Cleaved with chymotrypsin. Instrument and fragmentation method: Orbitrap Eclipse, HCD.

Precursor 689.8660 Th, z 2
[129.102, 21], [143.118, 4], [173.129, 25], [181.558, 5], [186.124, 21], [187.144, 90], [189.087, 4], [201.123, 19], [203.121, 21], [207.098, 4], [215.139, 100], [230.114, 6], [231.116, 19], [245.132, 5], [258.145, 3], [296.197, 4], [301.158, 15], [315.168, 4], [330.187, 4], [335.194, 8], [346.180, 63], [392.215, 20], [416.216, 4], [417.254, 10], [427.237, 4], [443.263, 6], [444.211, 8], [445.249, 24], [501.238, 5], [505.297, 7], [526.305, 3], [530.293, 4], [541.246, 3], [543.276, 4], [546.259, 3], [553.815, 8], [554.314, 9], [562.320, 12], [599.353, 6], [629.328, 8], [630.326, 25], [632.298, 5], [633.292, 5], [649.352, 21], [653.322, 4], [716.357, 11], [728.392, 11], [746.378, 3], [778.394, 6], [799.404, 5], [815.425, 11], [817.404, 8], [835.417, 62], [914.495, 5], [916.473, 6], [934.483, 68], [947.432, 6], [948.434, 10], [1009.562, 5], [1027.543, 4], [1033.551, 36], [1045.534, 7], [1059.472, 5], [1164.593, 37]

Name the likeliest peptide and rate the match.
1. TLMVVGESGLGKST: 99%

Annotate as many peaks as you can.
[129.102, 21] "unknown", [143.118, 4] "unknown", [173.129, 25] "unknown", [181.558, 5] "unknown", [186.124, 21] "int. GK", [187.144, 90] "a2", [189.087, 4] "y2-H2O", [201.123, 19] "unknown", [203.121, 21] "int. MV-CO", [207.098, 4] "y2", [215.139, 100] "b2", [230.114, 6] "unknown", [231.116, 19] "int. MV", [245.132, 5] "int. LM", [258.145, 3] "int. SGL", [296.197, 4] "unknown", [301.158, 15] "unknown", [315.168, 4] "int. SGLG", [330.187, 4] "int. MVV", [335.194, 8] "y3", [346.180, 63] "b3", [392.215, 20] "y4", [416.216, 4] "unknown", [417.254, 10] "a4", [427.237, 4] "b4-H2O", [443.263, 6] "unknown", [444.211, 8] "unknown", [445.249, 24] "b4", [501.238, 5] "unknown", [505.297, 7] "y5", [526.305, 3] "b5-H2O", [530.293, 4] "unknown", [541.246, 3] "unknown", [543.276, 4] "unknown", [546.259, 3] "unknown", [553.815, 8] "unknown", [554.314, 9] "unknown", [562.320, 12] "y6", [599.353, 6] "unknown", [629.328, 8] "unknown", [630.326, 25] "unknown", [632.298, 5] "unknown", [633.292, 5] "unknown", [649.352, 21] "y7", [653.322, 4] "unknown", [716.357, 11] "unknown", [728.392, 11] "unknown", [746.378, 3] "unknown", [778.394, 6] "y8", [799.404, 5] "b8-H2O", [815.425, 11] "unknown", [817.404, 8] "unknown", [835.417, 62] "y9", [914.495, 5] "unknown", [916.473, 6] "y10-H2O", [934.483, 68] "y10", [947.432, 6] "unknown", [948.434, 10] "unknown", [1009.562, 5] "unknown", [1027.543, 4] "unknown", [1033.551, 36] "y11", [1045.534, 7] "unknown", [1059.472, 5] "unknown", [1164.593, 37] "y12"

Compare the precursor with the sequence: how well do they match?
The theoretical m/z is 689.8660, which gives an error of +0.1 ppm.

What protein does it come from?
Septin-2 (SEPTIN2, Q15019), residues 39 to 52 (shared; other genes: 1).

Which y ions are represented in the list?
y2, y3, y4, y5, y6, y7, y8, y9, y10, y11 and y12.

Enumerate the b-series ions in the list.
b2, b3 and b4.